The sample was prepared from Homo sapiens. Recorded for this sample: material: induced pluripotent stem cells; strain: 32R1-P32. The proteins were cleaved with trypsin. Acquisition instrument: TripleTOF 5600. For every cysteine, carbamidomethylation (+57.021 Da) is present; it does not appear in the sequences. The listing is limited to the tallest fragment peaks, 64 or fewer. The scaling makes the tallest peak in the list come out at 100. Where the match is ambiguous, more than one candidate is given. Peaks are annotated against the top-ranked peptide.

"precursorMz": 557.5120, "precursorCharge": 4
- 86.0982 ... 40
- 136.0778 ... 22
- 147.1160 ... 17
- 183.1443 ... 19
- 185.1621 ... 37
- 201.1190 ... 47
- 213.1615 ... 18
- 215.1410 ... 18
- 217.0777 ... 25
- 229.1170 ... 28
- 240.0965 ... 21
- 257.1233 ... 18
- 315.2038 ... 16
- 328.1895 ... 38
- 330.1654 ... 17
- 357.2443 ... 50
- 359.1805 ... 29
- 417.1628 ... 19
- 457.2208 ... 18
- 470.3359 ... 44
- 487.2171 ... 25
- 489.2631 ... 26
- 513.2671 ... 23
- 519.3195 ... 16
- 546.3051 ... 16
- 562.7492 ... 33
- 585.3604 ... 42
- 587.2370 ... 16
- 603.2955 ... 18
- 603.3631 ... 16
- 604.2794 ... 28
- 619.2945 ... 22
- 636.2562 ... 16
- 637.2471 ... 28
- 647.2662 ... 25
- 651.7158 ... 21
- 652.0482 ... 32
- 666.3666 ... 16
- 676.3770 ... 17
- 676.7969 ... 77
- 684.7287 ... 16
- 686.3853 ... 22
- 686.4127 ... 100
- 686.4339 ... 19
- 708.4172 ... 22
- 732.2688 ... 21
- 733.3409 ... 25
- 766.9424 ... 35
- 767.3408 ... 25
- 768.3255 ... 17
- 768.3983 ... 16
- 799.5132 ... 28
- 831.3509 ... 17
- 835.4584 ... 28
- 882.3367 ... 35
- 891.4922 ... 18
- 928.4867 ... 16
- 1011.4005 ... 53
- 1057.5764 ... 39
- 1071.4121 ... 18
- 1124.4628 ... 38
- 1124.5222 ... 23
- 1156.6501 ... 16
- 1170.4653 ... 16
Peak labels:
ion	m/z
y3	357.2443
y4	470.3359
y5	585.3604
y6	686.4127
y9	1057.5764
y10	1156.6501
b3	359.1805
b5	647.2662
b8	1071.4121
b9	1170.4653
int. ITD	330.1654
L/I immonium	86.0982
Y immonium	136.0778
Proposed peptide: MVQQCCTYVEEITDLPIK
Probability correct: 90%
Modified residues: only the fixed ones | Calculated mass: 2226.0371 Da | Explained intensity: 27% | Bond coverage: 8 of 17 | From protein: 26S proteasome non-ATPase regulatory subunit 12 (PSMD12, O00232) | Position in protein: 104-121 | Protein's organism: Homo sapiens | Precursor neutral mass: 2226.019 Da | Residues the ladder does not order: M1-Q3, Q4-C5, C6-Y8, E10-I12, P16-K18